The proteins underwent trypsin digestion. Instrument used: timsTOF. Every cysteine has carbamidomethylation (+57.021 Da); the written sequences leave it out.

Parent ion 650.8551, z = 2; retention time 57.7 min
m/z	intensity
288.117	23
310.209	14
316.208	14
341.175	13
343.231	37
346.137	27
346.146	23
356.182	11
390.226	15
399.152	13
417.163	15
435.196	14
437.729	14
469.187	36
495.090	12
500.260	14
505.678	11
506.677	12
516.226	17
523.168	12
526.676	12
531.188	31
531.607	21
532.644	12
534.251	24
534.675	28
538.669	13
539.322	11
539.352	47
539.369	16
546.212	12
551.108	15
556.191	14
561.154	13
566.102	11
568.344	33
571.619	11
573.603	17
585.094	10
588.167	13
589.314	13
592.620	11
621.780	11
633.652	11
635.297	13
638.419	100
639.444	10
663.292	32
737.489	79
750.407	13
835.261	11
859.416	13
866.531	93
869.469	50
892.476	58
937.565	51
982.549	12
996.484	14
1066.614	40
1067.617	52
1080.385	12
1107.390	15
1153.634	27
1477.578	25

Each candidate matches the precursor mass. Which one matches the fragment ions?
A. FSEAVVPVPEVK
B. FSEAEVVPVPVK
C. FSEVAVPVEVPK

B

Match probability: 99%
Assigned peaks: 288.117 internal SEA; 343.231 y3; 346.137 b3-H2O; 539.352 y5; 546.212 b5-H2O; 635.297 a6; 638.419 y6; 663.292 b6; 737.489 y7; 859.416 b8; 866.531 y8; 937.565 y9; 1066.614 y10; 1067.617 y10 M+1; 1153.634 y11